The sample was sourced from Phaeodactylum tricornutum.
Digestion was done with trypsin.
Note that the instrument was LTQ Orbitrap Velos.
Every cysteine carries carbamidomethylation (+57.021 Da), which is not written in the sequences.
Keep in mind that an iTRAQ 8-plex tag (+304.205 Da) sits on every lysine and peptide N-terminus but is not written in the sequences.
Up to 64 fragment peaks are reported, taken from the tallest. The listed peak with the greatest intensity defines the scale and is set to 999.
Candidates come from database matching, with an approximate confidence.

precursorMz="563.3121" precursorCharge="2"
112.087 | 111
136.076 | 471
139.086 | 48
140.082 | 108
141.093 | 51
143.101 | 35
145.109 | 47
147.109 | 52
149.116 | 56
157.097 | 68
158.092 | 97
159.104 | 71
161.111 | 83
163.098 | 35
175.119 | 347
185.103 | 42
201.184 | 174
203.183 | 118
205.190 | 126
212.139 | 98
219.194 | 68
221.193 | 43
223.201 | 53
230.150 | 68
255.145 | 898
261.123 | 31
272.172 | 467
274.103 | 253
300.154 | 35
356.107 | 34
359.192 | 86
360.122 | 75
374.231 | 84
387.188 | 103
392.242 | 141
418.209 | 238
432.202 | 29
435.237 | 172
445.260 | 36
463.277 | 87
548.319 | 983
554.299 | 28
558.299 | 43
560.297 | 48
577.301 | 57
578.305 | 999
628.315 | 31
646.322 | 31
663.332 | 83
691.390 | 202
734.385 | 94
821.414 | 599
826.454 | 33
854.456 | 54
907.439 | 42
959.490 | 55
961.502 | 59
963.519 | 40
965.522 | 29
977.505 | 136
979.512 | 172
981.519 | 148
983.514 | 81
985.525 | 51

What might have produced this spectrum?
#1 SADIYPR	firm

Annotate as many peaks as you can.
mz,ion
112.087,immonium R-NH3
136.076,immonium Y
158.092,y1-NH3
175.119,y1
255.145,y2-NH3
261.123,int YP
272.172,y2
300.154,int ADI
392.242,b1
418.209,y3-NH3
435.237,y3
463.277,b2
548.319,y4
554.299,parent-H2O(2+)
560.297,b3-H2O
578.305,b3
646.322,y5-NH3
691.390,b4
734.385,y6
854.456,b5

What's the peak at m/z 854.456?
The m/z 854.456 peak is b5, meaning the first 5 residues (SADIY), charge 1+.

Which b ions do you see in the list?
b1, b2, b3, b4 and b5.

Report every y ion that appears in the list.
y1, y2, y3, y4 and y6.